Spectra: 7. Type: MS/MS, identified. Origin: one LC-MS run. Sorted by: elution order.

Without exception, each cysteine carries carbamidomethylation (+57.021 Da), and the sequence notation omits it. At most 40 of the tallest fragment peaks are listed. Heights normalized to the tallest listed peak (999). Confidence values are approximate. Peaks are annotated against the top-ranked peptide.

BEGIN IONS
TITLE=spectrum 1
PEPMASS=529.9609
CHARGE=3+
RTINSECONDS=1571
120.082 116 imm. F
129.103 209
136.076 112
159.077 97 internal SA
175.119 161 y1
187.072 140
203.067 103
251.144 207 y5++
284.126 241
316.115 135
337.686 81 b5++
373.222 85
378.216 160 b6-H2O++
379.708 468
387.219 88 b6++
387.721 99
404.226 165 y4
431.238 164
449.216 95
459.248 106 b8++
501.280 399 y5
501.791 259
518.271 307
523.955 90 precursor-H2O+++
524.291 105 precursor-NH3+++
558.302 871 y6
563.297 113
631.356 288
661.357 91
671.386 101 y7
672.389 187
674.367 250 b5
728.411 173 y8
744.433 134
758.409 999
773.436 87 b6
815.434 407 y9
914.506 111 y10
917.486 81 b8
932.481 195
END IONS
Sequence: [Acetyl]-NFLTRVSGIGPSAAR
Assignment confidence: 99%

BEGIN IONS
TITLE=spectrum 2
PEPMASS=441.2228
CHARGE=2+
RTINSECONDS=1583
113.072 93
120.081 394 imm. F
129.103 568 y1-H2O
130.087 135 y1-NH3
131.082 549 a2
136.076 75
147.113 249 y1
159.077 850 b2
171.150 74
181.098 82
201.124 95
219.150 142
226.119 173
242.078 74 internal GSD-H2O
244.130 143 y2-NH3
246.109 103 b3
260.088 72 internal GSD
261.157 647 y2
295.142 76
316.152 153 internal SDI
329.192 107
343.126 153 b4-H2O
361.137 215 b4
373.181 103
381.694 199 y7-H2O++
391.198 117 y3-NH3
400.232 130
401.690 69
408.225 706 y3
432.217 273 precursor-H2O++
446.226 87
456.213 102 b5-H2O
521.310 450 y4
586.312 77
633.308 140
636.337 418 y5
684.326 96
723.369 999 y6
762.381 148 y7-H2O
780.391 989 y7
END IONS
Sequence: TGSDIFNK
Assignment confidence: 99%

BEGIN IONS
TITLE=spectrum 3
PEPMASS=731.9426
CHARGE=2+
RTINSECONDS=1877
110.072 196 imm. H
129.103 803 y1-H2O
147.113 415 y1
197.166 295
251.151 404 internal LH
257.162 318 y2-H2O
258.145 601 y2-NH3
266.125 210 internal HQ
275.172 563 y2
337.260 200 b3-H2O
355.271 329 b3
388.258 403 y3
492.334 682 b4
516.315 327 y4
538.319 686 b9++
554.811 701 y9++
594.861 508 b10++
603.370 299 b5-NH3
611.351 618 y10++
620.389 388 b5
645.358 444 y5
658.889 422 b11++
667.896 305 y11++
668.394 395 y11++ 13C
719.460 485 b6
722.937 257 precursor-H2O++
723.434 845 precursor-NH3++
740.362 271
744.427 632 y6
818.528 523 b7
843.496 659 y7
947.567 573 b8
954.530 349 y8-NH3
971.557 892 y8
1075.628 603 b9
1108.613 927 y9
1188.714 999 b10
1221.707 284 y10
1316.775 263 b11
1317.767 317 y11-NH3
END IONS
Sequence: KLLHQVVEQLQK
Assignment confidence: 99%

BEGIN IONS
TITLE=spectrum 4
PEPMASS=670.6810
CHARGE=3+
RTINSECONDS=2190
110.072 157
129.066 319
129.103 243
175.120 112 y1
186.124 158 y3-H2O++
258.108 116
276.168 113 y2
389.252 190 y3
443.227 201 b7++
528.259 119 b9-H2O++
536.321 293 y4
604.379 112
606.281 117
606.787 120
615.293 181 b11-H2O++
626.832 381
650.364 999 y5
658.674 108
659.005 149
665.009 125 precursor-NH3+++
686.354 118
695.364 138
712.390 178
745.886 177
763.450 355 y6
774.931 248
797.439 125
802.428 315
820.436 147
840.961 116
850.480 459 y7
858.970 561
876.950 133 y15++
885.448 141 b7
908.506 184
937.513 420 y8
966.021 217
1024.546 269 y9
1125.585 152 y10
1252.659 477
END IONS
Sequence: EKIRQDDTSSSINFLTR
Assignment confidence: 99%

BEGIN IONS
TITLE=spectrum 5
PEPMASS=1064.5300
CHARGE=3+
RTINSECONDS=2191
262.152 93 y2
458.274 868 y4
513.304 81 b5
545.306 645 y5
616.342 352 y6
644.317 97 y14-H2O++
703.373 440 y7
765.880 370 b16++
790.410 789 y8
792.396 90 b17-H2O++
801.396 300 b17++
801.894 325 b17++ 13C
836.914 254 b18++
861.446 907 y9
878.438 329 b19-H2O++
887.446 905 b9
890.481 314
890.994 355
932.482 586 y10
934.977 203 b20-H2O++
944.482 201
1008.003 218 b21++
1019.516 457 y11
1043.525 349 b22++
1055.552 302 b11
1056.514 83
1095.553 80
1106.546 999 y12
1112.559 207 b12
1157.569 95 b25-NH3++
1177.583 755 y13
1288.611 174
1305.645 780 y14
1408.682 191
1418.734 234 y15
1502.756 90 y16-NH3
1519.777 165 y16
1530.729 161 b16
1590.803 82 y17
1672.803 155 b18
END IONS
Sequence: KTSPVTASDPAGPSYAAATLQASSAASSASPVSR
Assignment confidence: 99%

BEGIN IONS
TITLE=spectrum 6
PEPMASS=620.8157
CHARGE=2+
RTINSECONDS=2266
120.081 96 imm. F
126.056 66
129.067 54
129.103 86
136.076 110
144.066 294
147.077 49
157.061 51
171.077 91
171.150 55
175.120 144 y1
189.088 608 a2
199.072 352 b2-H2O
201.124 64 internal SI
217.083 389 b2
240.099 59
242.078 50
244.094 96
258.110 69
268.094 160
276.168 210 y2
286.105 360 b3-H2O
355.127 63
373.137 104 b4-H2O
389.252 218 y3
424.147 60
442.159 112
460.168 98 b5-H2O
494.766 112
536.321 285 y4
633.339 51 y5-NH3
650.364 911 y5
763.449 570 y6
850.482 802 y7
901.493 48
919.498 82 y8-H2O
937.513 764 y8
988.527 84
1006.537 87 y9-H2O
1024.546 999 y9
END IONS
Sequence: DTSSSINFLTR
Assignment confidence: 99%

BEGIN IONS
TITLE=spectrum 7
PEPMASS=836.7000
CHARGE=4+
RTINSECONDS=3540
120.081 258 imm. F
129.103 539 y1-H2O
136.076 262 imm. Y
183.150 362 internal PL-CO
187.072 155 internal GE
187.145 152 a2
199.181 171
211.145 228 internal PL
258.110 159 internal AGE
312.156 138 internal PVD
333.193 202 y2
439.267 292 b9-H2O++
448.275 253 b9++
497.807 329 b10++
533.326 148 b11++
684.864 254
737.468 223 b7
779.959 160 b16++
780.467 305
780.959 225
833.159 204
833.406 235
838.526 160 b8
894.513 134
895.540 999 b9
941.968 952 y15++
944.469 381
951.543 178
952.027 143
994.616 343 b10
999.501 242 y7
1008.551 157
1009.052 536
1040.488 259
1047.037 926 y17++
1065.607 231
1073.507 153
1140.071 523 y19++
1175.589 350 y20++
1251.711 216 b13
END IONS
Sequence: TIRPLGVTGVAGEPLPVDSEKDIFDYIQWK
Assignment confidence: 90%

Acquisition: The sample derives from Homo sapiens. Fragmentation type: HCD.